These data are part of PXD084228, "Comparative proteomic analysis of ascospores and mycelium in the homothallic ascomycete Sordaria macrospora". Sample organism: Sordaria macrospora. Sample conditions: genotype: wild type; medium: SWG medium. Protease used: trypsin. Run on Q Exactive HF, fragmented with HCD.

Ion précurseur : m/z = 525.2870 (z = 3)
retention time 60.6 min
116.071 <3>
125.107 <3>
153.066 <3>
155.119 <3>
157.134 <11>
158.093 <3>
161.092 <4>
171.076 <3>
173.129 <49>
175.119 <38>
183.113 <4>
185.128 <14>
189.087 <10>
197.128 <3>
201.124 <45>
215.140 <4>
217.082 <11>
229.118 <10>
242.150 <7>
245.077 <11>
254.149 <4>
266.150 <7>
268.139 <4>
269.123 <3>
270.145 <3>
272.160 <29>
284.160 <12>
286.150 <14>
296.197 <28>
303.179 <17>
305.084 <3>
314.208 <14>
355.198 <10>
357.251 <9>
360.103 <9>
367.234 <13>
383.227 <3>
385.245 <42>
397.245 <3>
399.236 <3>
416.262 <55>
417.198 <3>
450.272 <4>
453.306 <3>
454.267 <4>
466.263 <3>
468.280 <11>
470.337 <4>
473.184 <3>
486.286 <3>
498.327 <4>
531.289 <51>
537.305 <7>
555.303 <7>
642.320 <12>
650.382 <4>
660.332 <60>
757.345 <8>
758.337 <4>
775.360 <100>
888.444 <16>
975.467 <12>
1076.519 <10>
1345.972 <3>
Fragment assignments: 175.119 y1 +R, 303.179 y2 +Q, 416.262 y3 +L, 531.289 y4 +D, 266.150 y4 2+, 660.332 y5 +E, 775.360 y6 +D, 888.444 y7 +L, 975.467 y8 +S, 1076.519 y9 +T, 201.124 b2 +LS, 314.208 b3 +L, 385.245 b4 +A, 498.327 b5 +I, 158.093 y1-NH3, 286.150 y2-NH3, 399.236 y3-NH3, 642.320 y5-H2O, 757.345 y6-H2O, 758.337 y6-NH3, 183.113 b2-H2O, 296.197 b3-H2O, 367.234 b4-H2O, 173.129 a2, 357.251 a4, 470.337 a5, 157.134 int. LA-CO, 161.092 int. TS-CO, 171.076 int. TS-H2O, 185.128 int. LA, 189.087 int. TS, 197.128 int. IT-H2O, 215.140 int. IT, 217.082 int. DE-CO, 229.118 int. LD, 242.150 int. LQ, 245.077 int. DE, 254.149 int. SLA-H2O, 272.160 int. SLA, 360.103 int. DED, 417.198 int. TSLD
Shortlist: {"LSLAITSLDEDLQR": 0.99}
PTMs: none
Chemical formula: C67H116N18O25
Calculated monoisotopic mass: 1572.8359 Da
Mass error: +2.1 ppm
Explained intensity: 88%
Precursor neutral mass: 1572.839 Da
Order taken from the database: L1-S2